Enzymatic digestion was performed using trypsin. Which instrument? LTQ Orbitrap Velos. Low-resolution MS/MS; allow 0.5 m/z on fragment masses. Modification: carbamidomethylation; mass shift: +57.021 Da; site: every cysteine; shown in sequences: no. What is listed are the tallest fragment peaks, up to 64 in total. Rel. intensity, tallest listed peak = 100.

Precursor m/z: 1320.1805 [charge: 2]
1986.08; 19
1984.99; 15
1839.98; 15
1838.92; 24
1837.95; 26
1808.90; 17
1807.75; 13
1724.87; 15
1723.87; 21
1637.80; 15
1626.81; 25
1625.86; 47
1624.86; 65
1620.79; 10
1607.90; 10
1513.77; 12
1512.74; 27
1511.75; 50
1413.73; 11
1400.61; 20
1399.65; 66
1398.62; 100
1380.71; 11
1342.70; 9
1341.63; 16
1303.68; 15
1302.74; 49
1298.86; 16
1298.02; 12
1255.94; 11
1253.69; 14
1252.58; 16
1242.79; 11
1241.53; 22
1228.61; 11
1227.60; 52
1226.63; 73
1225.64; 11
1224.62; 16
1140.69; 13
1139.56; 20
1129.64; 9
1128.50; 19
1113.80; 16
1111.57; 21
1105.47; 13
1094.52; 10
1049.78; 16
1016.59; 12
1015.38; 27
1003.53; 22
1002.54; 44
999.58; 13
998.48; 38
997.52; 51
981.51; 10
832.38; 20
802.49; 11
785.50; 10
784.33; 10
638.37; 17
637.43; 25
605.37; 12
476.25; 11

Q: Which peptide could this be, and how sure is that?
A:
- ENVAQLFNVLLGDSHGLNIETLDK [99%]

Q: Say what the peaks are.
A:
- y_4, 476.25
- y_5, 605.37
- y_7, 832.38
- y_9, 1002.54
- y_10, 1139.56
- y_11, 1226.63
- y_12, 1341.63
- y_13, 1398.62
- y_14, 1511.75
- y_15, 1624.86
- y_16, 1723.87
- y_17, 1837.95
- y_18, 1984.99
- y_19 2+, 1049.78
- y_20 2+, 1113.80
- b_7, 802.49
- b_9, 1015.38
- b_10, 1128.50
- b_11, 1241.53
- b_13, 1413.73
- b_15, 1637.80
- b_17, 1807.75
- b_6-H2O, 637.43
- b_7-H2O, 784.33
- b_9-H2O, 997.52
- b_10-NH3, 1111.57
- b_11-NH3, 1224.62
- b_15-NH3, 1620.79
- b_9-H2O iso1, 998.48
- y_9 iso1, 1003.53
- b_10 iso1, 1129.64
- y_10 iso1, 1140.69
- b_11-NH3 iso1, 1225.64
- y_11 iso1, 1227.60
- y_12 iso1, 1342.70
- y_13 iso1, 1399.65
- y_14 iso1, 1512.74
- y_15 iso1, 1625.86
- y_16 iso1, 1724.87
- b_17 iso1, 1808.90
- y_17 iso1, 1838.92
- y_18 iso1, 1986.08

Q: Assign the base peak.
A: That's y_13 at m/z 1398.62, in other words the last 13 residues (GDSHGLNIETLDK), charge 1+.

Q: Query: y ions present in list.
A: y4, y5, y7, y9, y10, y11, y12, y13, y14, y15, y16, y17, y18, y19 and y20.